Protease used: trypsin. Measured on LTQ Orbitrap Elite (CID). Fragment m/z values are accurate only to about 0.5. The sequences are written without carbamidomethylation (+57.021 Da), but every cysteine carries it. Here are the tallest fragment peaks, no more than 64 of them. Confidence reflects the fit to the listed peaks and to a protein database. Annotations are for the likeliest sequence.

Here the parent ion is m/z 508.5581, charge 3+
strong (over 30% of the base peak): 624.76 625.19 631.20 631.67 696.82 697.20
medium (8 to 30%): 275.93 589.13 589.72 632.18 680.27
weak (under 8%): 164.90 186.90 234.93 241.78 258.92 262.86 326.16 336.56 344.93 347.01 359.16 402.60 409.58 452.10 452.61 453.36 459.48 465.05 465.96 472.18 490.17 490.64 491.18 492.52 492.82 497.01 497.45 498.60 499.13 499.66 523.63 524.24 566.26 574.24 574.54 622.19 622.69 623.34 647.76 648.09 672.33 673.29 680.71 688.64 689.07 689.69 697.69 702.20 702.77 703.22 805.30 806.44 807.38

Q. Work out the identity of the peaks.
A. 453.36 is y3, 566.26 is y4, 631.20 is y10++, 696.82 is y11++

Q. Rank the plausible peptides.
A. MMNEDVTHLYDR
Match probability: 99%

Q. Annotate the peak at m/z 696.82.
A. The peak at m/z 696.82 is the ion y11++, which here means the last 11 residues (MNEDVTHLYDR), charge 2+.

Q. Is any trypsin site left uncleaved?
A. Missed sites: 0.

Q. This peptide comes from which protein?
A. Lipoprotein-anchoring transpeptidase ErfK/SrfK (GGE16_000618, A0AAE2MG44, Rhizobium leguminosarum), residues 184 to 195 (not unique: other genes encoding it, 8).